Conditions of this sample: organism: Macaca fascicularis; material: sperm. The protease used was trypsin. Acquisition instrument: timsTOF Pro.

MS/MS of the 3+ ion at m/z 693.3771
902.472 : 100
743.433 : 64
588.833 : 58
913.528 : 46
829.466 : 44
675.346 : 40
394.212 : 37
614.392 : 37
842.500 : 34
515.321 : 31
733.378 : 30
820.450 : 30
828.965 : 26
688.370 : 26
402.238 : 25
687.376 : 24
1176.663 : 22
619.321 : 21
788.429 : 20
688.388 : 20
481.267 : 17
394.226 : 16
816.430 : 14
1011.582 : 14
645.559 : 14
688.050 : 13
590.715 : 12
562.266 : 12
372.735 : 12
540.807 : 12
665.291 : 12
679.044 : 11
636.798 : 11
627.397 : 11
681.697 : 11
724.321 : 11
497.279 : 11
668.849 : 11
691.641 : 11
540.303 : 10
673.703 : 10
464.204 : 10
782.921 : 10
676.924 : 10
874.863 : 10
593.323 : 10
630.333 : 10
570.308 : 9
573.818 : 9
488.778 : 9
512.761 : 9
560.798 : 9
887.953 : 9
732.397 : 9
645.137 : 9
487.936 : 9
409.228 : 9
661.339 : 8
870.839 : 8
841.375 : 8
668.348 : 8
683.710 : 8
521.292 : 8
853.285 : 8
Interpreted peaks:
402.24  y(3) +QVR
515.32  y(4) +L
614.39  y(5) +V
743.43  y(6) +E
842.50  y(7) +V
913.53  y(8) +A
540.30  y(10)^2 +S[Dehydrated]P
1176.66  y(11) +P
588.83  y(11)^2
828.97  y(16)^2
675.35  b(7)
788.43  b(8) +L
902.47  b(9) +N
668.35  b(14)^2
497.28  y(9)-NH3^2
820.45  y(16)-NH3^2
687.38  prec-H2O^3
540.81  y(10)^2 isotope
668.85  b(14)^2 isotope
829.47  y(16)^2 isotope
Best hit: IGNHPGVLNPS[Dehydrated]PAVEVLQVR [possible, 40%]